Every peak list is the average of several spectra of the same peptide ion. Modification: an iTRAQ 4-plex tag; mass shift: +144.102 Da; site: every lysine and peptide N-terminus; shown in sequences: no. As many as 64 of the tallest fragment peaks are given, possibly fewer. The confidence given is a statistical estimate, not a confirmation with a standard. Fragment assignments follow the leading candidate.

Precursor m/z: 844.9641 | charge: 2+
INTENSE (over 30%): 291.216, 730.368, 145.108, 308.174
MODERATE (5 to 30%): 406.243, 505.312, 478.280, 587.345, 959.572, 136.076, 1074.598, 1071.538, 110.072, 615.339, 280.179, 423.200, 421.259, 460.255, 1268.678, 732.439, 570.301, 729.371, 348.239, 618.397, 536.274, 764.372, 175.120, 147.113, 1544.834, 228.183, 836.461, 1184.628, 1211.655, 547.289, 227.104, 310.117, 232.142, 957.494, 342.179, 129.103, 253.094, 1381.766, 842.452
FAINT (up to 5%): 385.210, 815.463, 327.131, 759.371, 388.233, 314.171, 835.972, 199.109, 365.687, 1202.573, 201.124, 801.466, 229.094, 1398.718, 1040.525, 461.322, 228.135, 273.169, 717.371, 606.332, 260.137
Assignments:
- y1, 291.22
- y2, 406.24
- y3, 505.31
- y4, 618.40
- y5, 732.44
- y7, 959.57
- y8, 1074.60
- y9, 1211.66
- y9^2+, 606.33
- y10, 1268.68
- y11, 1381.77
- b1, 308.17
- b2, 421.26
- b3, 478.28
- b4, 615.34
- b5, 730.37
- b7, 957.49
- b8, 1071.54
- b8^2+, 536.27
- b9, 1184.63
- b11, 1398.72
- y2-H2O, 388.23
- a1, 280.18
- a4, 587.35
- parent-NH3^2+, 836.46
- internal-IN, 228.14
- internal-NN, 229.09
- internal-HD, 253.09
- internal-GHD, 310.12
- internal-INN, 342.18
- internal-LGHD, 423.20
- H immonium, 110.07
- Y immonium, 136.08
- whole tag, 145.11
Top candidate: YLGHDINNIVDK (near certain, 99%)
PTMs: only the fixed ones
Formula: C70[13C]6H121N19[15N]2O22
Calculated monoisotopic mass: 1687.9137 Da
Share of listed intensity explained: 76%
Bond coverage: 10 of 11

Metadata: Sample organism: Plasmodium falciparum. The fragments were produced by HCD.